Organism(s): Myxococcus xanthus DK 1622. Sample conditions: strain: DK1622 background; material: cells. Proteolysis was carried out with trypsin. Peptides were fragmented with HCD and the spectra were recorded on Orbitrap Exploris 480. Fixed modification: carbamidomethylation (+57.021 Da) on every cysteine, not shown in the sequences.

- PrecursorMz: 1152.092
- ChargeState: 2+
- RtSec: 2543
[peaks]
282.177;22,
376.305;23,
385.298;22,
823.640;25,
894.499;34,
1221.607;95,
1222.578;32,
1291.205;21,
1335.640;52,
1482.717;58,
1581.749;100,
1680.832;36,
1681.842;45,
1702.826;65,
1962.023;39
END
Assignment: VNQPALVVFNPDDGVMTALFR
ID confidence: 90%
Lower-ranked matches: none in contention
Modifications: none | Elemental formula: C104H163N27O30S | Calculated monoisotopic mass: 2302.1780 Da | Share of listed intensity explained: 69% | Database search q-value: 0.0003 | Source protein: Tetratricopeptide repeat protein (MXAN_2979, Q1D835) | Location: 196-216 | Organism: Myxococcus xanthus
Annotation:
- 1581.749: y14
- 1221.607: y11
- 1482.717: y13
- 1335.640: y12
- 1681.842: y15 isotope
- 1962.023: y18
- 1680.832: y15
- 894.499: y8